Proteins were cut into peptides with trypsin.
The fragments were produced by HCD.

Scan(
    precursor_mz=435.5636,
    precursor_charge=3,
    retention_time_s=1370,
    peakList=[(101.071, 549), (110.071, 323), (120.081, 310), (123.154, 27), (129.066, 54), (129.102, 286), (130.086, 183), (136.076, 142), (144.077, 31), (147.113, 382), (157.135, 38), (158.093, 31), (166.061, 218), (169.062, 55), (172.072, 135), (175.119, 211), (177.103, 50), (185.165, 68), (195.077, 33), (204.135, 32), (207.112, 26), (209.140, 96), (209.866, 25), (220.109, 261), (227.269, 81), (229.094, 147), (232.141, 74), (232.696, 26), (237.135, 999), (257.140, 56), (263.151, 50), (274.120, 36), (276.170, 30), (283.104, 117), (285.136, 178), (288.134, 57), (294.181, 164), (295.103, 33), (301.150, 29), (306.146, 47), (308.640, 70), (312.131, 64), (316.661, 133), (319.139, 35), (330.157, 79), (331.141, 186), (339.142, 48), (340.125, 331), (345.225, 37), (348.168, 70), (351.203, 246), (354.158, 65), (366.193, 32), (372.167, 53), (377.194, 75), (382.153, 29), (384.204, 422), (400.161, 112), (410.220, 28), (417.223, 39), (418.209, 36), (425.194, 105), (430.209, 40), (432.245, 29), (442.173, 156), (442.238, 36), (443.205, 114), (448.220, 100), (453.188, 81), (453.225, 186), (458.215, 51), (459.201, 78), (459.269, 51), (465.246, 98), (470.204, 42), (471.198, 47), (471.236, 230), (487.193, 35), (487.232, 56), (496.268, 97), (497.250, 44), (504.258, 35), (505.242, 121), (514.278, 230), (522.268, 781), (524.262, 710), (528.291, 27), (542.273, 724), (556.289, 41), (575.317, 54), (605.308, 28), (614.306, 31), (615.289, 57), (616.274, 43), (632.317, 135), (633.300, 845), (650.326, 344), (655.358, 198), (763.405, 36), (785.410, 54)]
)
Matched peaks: immonium Q at 101.071; immonium H at 110.071; immonium F at 120.081; y1-18 at 129.102; y1-17 at 130.086; internal GN-28 at 144.077; y1 at 147.113; internal GN at 172.072; a2 at 209.140; internal GNG at 229.094; b2 at 237.135; internal HF-28 at 257.140; y2-18 at 276.170; internal HF at 285.136; internal FSA-18 at 288.134; y2 at 294.181; internal FSA at 306.146; internal NGF at 319.139; y3 at 351.203; internal HFS-18 at 354.158; b3-18 at 366.193; internal HFS at 372.167; b3 at 384.204; internal HFSA at 443.205; y4-17 at 448.220; b4-18 at 453.225; y4 at 465.246; b4 at 471.236; b10-18^2+ at 497.250; y5-17 at 505.242; a5 at 514.278; y5 at 522.268; b5-18 at 524.262; b5 at 542.273; y6-17 at 633.300; y6 at 650.326; b6 at 655.358; y7 at 763.405
Interpretation: VHFSAIQGNGFK [0.99]
PTMs: none | Chemical formula: C60H89N17O16 | Share of listed intensity explained: 68% | Bonds covered: 10 of 11 | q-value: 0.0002 | Precursor neutral mass: 1303.669 Da | Termini: one end was not made by the enzyme | Stretches of unproven order: V1-H2